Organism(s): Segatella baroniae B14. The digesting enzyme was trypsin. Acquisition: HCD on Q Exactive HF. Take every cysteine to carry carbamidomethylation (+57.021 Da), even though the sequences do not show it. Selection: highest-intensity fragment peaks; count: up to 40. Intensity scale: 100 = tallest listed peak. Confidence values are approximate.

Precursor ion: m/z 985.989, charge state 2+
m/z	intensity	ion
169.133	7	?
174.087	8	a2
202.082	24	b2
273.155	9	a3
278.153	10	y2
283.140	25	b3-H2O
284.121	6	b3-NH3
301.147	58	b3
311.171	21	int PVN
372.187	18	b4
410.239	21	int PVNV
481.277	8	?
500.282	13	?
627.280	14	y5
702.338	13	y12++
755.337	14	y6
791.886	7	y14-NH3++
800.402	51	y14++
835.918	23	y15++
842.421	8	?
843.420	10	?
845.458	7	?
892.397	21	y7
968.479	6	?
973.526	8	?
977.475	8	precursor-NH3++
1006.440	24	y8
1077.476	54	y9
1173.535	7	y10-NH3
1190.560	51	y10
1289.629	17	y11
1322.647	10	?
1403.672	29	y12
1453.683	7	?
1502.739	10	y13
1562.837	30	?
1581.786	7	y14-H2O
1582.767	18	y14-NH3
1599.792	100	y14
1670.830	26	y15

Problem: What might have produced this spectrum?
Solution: NSVAPVNVIANHQGYEMK
Conf.: confident, 99%

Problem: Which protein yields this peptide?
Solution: Small heat shock protein (hsp20, D8DUD3), residues 33 to 50.